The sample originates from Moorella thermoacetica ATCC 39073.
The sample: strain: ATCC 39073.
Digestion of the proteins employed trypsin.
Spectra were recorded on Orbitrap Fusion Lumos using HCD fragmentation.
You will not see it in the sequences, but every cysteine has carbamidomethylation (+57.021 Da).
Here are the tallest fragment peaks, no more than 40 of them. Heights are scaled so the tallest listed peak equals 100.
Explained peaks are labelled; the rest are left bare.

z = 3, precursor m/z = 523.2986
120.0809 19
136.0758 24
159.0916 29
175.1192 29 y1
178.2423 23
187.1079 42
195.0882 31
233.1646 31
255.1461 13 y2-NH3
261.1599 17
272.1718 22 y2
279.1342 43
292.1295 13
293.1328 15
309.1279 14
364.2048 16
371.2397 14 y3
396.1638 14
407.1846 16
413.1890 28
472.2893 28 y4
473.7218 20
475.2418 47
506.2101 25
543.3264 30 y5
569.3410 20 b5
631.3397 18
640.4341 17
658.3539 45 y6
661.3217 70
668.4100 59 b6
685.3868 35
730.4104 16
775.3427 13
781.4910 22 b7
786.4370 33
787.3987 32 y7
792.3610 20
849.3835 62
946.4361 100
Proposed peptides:
1. LRPTTVLEDATVPR - 99%
Molecular formula: C68H118N20O22; Theoretical neutral mass: 1566.8730 Da; Error: +0.6 ppm; Explained intensity: 27%; Bonds covered: 9 of 13
Likely also present: GHNSQPPGMWWNR (3+), giving 195.0882 [b2]; 396.1638 [b4]; 475.2418 [y3]; 661.3217 [y4]; 792.3610 [y5]; 849.3835 [y6]; 946.4361 [y7]